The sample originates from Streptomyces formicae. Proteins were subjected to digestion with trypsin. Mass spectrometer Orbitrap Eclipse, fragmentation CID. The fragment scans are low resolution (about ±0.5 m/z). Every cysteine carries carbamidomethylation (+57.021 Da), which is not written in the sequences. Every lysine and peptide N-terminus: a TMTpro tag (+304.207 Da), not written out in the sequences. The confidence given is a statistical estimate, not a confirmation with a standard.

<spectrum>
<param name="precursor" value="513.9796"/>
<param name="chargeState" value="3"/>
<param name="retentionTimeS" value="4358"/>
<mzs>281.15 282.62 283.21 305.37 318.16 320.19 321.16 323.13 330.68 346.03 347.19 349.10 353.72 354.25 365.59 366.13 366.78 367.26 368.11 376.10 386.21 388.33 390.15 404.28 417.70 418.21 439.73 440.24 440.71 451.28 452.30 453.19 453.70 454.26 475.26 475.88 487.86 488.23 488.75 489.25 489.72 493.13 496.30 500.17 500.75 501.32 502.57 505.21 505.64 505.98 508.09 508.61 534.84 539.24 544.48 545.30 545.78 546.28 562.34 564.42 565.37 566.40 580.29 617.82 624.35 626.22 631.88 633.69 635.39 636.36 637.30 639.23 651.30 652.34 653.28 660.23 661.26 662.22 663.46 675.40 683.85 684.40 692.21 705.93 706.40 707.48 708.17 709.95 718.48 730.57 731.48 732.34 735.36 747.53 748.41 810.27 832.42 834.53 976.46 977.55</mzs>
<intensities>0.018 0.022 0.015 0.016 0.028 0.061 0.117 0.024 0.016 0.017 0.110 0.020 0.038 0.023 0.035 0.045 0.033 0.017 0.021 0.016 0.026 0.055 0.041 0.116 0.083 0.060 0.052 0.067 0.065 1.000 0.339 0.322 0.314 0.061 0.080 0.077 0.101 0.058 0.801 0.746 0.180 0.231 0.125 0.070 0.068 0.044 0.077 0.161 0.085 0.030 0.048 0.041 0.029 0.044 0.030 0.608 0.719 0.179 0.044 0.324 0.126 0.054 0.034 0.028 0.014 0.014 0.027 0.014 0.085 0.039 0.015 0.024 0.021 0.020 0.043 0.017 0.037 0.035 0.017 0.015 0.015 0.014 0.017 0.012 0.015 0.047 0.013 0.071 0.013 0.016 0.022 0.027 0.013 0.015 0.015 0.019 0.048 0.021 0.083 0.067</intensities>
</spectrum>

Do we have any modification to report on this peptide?
Modifications to report: none.

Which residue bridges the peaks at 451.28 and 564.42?
The spacing of 113.14 matches leucine or isoleucine (L/I), whose residue mass is 113.08.

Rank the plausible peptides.
* SLDDVAALK, 0.99

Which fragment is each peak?
353.72 -> y4²⁺; 417.70 -> b5²⁺; 451.28 -> y1; 452.30 -> y1+i; 453.70 -> b6²⁺; 488.75 -> b7²⁺; 505.21 -> b2; 545.78 -> b8²⁺; 564.42 -> y2; 565.37 -> y2+i; 635.39 -> y3; 636.36 -> y3+i; 834.53 -> b5; 976.46 -> b7

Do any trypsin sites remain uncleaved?
Count: 0.